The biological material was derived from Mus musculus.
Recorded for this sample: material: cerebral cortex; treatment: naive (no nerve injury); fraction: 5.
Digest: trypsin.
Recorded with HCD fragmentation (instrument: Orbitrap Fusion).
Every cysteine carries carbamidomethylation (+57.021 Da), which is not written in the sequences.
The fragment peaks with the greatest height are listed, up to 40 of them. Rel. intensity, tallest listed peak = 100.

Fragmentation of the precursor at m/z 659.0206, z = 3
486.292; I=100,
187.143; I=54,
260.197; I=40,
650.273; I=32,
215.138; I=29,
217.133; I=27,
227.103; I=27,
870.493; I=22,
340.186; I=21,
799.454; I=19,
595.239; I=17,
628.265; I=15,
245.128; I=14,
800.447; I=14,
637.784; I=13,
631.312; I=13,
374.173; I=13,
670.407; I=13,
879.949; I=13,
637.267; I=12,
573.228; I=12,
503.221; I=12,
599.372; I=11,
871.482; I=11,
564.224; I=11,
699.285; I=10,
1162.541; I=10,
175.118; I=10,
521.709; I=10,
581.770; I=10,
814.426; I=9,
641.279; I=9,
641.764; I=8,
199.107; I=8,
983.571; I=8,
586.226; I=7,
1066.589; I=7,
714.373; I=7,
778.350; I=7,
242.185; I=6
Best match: ITPFEEKM(+15.99)IAEAIPELK - 99%
Modifications: oxidation on M8; Molecular formula: C90H147N19O28S; Calculated monoisotopic mass: 1974.0384 Da; Matched intensity: 60%; Bond coverage: 8 of 16; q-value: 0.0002; Order not shown by the fragments: I1-T2, P3-M8, P14-E15, L16-K17
Interpreted peaks: {"187.143": "a2", "199.107": "int TP", "215.138": "b2", "217.133": "int PF-CO", "227.103": "int PE", "242.185": "y2-H2O", "245.128": "int PF", "260.197": "y2", "340.186": "int IPE", "374.173": "int PFE", "486.292": "y4", "599.372": "y5", "670.407": "y6", "799.454": "y7", "870.493": "y8", "983.571": "y9"}